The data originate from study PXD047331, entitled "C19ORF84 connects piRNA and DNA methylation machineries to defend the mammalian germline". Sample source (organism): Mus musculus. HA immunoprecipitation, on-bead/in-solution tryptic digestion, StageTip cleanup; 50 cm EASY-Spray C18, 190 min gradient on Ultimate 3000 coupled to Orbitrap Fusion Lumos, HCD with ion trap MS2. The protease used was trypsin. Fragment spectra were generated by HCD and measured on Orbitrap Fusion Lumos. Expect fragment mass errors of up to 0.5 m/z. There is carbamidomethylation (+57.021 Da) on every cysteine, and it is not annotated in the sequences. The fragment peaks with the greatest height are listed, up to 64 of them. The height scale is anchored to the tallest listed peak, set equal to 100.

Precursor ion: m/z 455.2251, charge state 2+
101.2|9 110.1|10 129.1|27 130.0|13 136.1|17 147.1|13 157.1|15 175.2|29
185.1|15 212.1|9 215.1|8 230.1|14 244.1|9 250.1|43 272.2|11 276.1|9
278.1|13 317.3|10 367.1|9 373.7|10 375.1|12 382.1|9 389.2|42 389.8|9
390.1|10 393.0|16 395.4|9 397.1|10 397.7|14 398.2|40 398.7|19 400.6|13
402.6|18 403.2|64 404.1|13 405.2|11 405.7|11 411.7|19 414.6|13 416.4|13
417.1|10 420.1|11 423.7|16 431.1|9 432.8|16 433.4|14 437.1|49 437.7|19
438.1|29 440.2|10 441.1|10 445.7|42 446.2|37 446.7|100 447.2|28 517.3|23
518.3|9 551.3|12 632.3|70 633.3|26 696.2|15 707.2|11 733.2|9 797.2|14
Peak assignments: 175.2 = y1 +R; 389.2 = y3 +VD; 517.3 = y4 +K; 632.3 = y5 +D; 398.2 = y6++ +Y; 278.1 = b2 +NY; 393.0 = b3 +D; 157.1 = y1-H2O; 375.1 = b3-H2O; 250.1 = a2; 446.2 = parent-H2O++; 136.1 = imm Y; 518.3 = y4 13C; 633.3 = y5 13C
Candidate: NYDKVDR, strong
Modified residues: none; Elemental formula: C38H60N12O14; Calculated monoisotopic mass: 908.4352 Da; Precursor mass error: +0.5 ppm; Intensity explained: 31%; Backbone bonds with an ion: 5 of 6; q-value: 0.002